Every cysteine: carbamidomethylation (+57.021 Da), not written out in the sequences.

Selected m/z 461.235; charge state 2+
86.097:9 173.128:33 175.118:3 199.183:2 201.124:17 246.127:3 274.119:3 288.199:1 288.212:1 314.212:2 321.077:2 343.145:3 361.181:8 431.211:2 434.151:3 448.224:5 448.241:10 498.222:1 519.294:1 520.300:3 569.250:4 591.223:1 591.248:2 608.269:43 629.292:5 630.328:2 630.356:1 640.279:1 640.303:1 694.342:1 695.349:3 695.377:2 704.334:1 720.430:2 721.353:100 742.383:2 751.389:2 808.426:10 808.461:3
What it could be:
#1 SILCCLR | 0.99
Chemical formula: C37H68N12O11S2
Intensity explained: 78%
Source protein: Prostaglandin E synthase 3 (PTGES3, Q15185)
Protein's organism: Homo sapiens
Residues the ladder does not order: S1-I2
Peak annotations:
86.097 imm. L/I
173.128 a(2)
175.118 y(1)
201.124 b(2)
288.199 y(2)
314.212 b(3)
361.181 y(5)(2+)
431.211 y(3)-NH3
448.241 y(3)
591.248 y(4)-NH3
608.269 y(4)
704.334 y(5)-NH3
721.353 y(5)

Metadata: Sample: Homo sapiens. Shotgun proteome profiling of a human induced pluripotent stem cell line using a long monolithic silica C18 column without prefractionation. Replicate injections were measured to build a protein database; no experimental comparison is designed. Recorded for this sample: material: induced pluripotent stem cells; strain: 32R1-P32. Digestion enzyme: trypsin. Note that the instrument was TripleTOF 5600.